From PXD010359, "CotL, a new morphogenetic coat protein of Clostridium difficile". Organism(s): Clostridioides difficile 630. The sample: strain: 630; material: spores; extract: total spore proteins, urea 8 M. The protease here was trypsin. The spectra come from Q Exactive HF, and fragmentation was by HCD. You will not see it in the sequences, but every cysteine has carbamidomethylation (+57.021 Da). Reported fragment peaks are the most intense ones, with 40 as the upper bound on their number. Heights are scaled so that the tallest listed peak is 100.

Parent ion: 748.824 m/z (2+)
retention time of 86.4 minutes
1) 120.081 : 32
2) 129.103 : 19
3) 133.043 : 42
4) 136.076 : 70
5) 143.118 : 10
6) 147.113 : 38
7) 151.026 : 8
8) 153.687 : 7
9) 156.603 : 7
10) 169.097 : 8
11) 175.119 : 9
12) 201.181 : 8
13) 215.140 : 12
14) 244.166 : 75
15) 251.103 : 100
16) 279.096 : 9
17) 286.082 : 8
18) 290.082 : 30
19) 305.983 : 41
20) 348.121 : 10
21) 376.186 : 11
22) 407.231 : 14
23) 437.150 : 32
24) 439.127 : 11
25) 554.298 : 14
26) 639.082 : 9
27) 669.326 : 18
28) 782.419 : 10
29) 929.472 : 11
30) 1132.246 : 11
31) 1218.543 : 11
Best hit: DYCEFIDFYPK (possible, 50%) or DYCEFLDFYPK (possible, 50%)
These differ only by I and L, which have the same mass.
Observed mass: 1495.633 Da
Peak labels, assuming the first: 251.103 -> a_2, 244.166 -> y_2, 136.076 -> Y immonium, 133.043 -> C(cam) immonium, 147.113 -> y_1, 120.081 -> F immonium, 437.150 -> internal CEF, 290.082 -> internal CE, 129.103 -> y_1-H2O, 669.326 -> y_5, 554.298 -> y_4, 407.231 -> y_3, 929.472 -> y_7, 1218.543 -> y_9, 439.127 -> b_3, 376.186 -> internal FID, 782.419 -> y_6, 279.096 -> b_2